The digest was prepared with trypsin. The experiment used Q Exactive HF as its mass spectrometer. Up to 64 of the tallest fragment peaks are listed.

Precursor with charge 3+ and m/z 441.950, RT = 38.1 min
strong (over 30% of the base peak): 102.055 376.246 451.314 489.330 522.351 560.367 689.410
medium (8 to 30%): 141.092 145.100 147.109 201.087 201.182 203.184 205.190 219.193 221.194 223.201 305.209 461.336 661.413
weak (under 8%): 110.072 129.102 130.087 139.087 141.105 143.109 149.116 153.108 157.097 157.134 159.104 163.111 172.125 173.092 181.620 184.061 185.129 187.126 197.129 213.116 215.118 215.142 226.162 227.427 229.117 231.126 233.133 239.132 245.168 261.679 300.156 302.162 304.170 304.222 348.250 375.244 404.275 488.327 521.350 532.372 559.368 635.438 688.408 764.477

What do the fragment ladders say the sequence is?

Given a precursor m/z of 441.950 and a charge of 3+, the neutral mass equals 1322.828 Da.

y series, reading in from the C-terminus, initial value water plus a proton (19.018):
y1 451.314: +432.296 = K(+304.21)
y2 522.351: +71.037 = A
y3 635.438: +113.087 = L/I
y4 764.477: +129.039 = E
Gap from the last y ion to MH+: 559.36 = possibly R + V, after taking off the terminal +304.21

b-ion series, N-terminus onward, starting at 1.007 (a proton):
b1 376.246: +375.239 = A with the terminal +304.21
b2 489.330: +113.084 = L/I
b3 560.367: +71.037 = A
b4 689.410: +129.043 = E
End of the b ladder to MH+ - H2O: 616.41 = a stretch of undetermined residues

[iTRAQ8plex]-ALAEIAK[iTRAQ8plex] is the matched peptide, and its calculated mass is 1322.838 Da. Telling L from I takes more than these masses.

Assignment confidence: very high
Peak annotations: y1 = 451.31 | y1²⁺ = 226.16 | y2 = 522.35 | y2²⁺ = 261.68 | y3 = 635.44 | y4 = 764.48 | b1 = 376.25 | b2 = 489.33 | b3 = 560.37 | b4 = 689.41 | a1 = 348.25 | a2 = 461.34 | a3 = 532.37 | a4 = 661.41 | LA-CO internal = 157.13 | AE-CO internal = 173.09 | LA internal = 185.13 | AE internal = 201.09 | E immonium = 102.06 | whole tag = 305.21